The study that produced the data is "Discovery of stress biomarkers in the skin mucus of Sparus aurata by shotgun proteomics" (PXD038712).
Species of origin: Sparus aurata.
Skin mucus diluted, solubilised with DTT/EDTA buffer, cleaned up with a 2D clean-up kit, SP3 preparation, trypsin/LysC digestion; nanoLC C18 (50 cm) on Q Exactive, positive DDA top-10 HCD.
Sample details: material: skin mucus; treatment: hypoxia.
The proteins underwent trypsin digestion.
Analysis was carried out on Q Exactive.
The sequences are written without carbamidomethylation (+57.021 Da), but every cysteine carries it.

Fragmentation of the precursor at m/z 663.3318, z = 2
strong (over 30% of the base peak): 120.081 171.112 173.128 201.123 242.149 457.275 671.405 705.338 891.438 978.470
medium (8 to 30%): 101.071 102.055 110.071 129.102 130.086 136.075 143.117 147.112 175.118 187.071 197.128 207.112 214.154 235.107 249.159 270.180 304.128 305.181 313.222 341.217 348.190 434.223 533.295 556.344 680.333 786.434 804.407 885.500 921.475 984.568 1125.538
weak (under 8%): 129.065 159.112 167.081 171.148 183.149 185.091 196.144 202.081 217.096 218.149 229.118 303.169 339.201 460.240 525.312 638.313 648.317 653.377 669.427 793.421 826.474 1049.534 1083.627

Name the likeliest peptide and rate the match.
SLFSSVGDVESAK, probability 0.99

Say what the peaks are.
| m/z | ion |
|---|---|
| 102.055 | imm E |
| 120.081 | imm F |
| 129.102 | y1-H2O |
| 130.086 | y1-NH3 |
| 147.112 | y1 |
| 173.128 | a2 |
| 201.123 | b2 |
| 207.112 | int(FS-CO) |
| 217.096 | int(FS-H2O) |
| 218.149 | y2 |
| 229.118 | int(VE) |
| 235.107 | int(FS) |
| 305.181 | y3 |
| 348.190 | b3 |
| 434.223 | y4 |
| 533.295 | y5 |
| 648.317 | y6 |
| 705.338 | y7 |
| 804.407 | y8 |
| 891.438 | y9 |
| 978.470 | y10 |
| 1125.538 | y11 |